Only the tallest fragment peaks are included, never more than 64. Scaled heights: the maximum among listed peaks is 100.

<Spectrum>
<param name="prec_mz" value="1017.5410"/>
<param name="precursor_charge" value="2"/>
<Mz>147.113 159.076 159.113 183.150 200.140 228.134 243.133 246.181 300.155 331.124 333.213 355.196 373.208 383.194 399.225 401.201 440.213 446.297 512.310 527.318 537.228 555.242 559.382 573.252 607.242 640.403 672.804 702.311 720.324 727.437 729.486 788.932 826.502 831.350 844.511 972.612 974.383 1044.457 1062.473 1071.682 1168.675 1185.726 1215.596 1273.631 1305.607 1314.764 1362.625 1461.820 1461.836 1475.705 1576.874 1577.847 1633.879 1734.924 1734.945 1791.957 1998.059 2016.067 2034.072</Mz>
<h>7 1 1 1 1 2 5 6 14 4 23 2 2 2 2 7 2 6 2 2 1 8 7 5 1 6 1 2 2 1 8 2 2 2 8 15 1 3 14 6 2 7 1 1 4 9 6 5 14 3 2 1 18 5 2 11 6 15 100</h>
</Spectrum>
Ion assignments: 147.113 y1, 159.076 int. GT, 243.133 b2, 246.181 y2, 300.155 b3, 331.124 int. GTGD, 333.213 y3, 373.208 a4, 383.194 b4-H2O, 399.225 int. DGLL, 401.201 b4, 440.213 b5-H2O, 446.297 y4, 555.242 b6-H2O, 559.382 y5, 573.252 b6, 672.804 b13-H2O 2+, 702.311 b7-H2O, 720.324 b7, 729.486 y7, 788.932 y14 2+, 826.502 y8-H2O, 831.350 b8-H2O, 844.511 y8, 972.612 y9, 1044.457 b10-H2O, 1062.473 b10, 1071.682 y10, 1185.726 y11, 1305.607 b12, 1314.764 y12, 1362.625 b13, 1461.836 y13, 1475.705 b14, 1576.874 y14, 1633.879 y15, 1734.924 y16, 1791.957 y17, 2034.072 precursor
Interpretation: (+27.99)-TLGTGDFENVKDGLLISVK
Probability: 0.85
Calculated monoisotopic mass: 2033.0681 Da | Mass error: -0.3 ppm | Share of listed intensity explained: 86% | Neutral mass: 2033.067 Da

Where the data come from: The sample analysed here came from Flavobacterium johnsoniae. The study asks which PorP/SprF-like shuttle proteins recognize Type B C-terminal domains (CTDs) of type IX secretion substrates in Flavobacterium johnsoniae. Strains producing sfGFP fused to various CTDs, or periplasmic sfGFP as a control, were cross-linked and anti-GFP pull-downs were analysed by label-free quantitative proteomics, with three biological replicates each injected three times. Recorded for this sample: strain: CJ1827 (streptomycin-resistant derivative of ATCC 17061); material: cell lysate; medium: Casitone Yeast Extract (CYE); extract: anti-GFP co-immunoprecipitation after DSSO cross-linking. Proteolysis: trypsin. MS used: Q Exactive Plus. Where isotope peaks gave a fragment's charge, it was converted to its singly charged m/z.